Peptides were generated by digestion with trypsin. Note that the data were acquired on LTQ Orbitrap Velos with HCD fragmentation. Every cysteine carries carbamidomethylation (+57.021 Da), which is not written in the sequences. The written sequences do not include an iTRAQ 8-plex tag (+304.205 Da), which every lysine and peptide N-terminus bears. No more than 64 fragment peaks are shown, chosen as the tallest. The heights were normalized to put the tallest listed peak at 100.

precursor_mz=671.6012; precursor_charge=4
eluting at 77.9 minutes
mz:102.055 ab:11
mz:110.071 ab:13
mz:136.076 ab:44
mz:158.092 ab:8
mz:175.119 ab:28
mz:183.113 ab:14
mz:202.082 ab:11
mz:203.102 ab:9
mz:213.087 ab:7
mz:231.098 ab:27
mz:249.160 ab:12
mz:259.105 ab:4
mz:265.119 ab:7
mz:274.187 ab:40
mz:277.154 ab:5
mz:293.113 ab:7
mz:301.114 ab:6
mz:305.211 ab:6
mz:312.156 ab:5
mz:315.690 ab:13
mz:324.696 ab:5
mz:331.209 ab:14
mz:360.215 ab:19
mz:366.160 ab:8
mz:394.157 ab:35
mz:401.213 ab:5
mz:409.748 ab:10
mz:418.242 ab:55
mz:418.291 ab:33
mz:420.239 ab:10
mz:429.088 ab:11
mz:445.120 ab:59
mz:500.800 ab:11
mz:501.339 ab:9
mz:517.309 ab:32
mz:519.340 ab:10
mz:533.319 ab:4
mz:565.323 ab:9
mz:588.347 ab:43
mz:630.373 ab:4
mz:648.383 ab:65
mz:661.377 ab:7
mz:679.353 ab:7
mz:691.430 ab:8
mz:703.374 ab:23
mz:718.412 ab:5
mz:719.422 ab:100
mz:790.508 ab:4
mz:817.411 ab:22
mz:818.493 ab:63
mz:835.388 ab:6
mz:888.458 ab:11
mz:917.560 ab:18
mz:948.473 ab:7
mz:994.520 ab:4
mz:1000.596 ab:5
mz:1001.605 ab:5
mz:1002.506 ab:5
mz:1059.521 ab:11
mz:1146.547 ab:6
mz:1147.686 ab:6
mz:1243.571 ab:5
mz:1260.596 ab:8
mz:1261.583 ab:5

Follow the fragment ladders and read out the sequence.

The neutral mass is 2682.376 Da for the 4+ precursor at m/z 671.6012.

With water plus a proton (19.018) as the starting point, the y ladder from the C-terminus reads:
y1 175.119: +156.101 = R
y2 274.187: +99.068 = V
y3 331.209: +57.022 = G
y4 418.242: +87.033 = S
y5 517.309: +99.067 = V
y6 588.347: +71.038 = A
y7 703.374: +115.027 = D
y8 817.411: +114.037 = N
y9 888.458: +71.047 = A
y10 1002.506: +114.048 = N
y11 1059.521: +57.015 = G
y12 1146.547: +87.026 = S
y13 1260.596: +114.049 = N
Delta mass, final y ion to intact peptide (MH+): 1422.79 = a gap, not read here

The b ladder begins at 1.007 (a proton) and is read from the N-terminus:
b1 418.291: +417.284 = L/I with the terminal +304.21
b2 519.340: +101.049 = T
b3 648.383: +129.043 = E
b4 719.422: +71.039 = A
b5 818.493: +99.071 = V
b6 917.560: +99.067 = V

Between the cleavages of b 917.560 and y 1260.596, by the precursor mass: 506.23 = a gap, not read here

Reading, N- to C-terminus: LTEAVV(506.23 Da)NSGNANDAVSGVR (unresolved stretches are given as masses). Each L may be isoleucine.

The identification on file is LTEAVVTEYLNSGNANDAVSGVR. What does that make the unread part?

TEYL accounts for the 506.23 gap (calc. 506.238).
Whole peptide: calculated 2682.377 Da, measured 2682.376.

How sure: 0.99
Assigned peaks: [(719.42, "b4"), (648.38, "b3"), (818.49, "b5"), (418.24, "y4"), (136.08, "imm. Y"), (588.35, "y6"), (274.19, "y2"), (394.16, "TEY internal"), (418.29, "b1"), (517.31, "y5"), (175.12, "y1"), (231.10, "TE internal"), (703.37, "y7"), (817.41, "y8"), (917.56, "b6"), (331.21, "y3"), (249.16, "YL-CO internal"), (1059.52, "y11"), (102.06, "imm. E"), (888.46, "y9"), (202.08, "NS internal"), (519.34, "b2"), (203.10, "TE-CO internal"), (501.34, "b2-H2O"), (158.09, "y1-NH3"), (691.43, "a4"), (1260.60, "y13"), (213.09, "TE-H2O internal"), (293.11, "EY internal"), (265.12, "EY-CO internal"), (1146.55, "y12"), (305.21, "intact tag"), (301.11, "AND internal"), (1001.61, "b7-H2O+i"), (401.21, "y4-NH3"), (277.15, "YL internal"), (1002.51, "y10"), (1243.57, "y13-NH3"), (1261.58, "y13+i"), (1000.60, "b7-H2O"), (259.11, "NSG internal"), (790.51, "a5"), (630.37, "b3-H2O")]